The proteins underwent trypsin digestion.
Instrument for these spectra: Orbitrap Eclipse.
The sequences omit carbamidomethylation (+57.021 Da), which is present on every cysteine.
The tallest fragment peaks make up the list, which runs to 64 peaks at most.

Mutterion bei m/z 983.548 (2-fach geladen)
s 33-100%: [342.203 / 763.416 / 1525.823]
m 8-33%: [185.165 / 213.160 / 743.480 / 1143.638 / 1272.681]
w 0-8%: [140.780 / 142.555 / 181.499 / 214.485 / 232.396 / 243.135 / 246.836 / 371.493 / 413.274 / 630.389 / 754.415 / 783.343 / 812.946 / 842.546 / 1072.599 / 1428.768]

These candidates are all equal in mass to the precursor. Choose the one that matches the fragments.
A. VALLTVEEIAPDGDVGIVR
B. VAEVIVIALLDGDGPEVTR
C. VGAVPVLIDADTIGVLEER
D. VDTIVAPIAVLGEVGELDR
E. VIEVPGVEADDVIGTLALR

E: VIEVPGVEADDVIGTLALR.

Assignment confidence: 99%
Marked peaks: 185.165 = a2 | 213.160 = b2 | 243.135 = int(IE) | 342.203 = b3 | 630.389 = y6 | 743.480 = y7 | 754.415 = y15-H2O^2 | 763.416 = y15^2 | 812.946 = y16^2 | 842.546 = y8 | 1072.599 = y10 | 1143.638 = y11 | 1272.681 = y12 | 1428.768 = y14 | 1525.823 = y15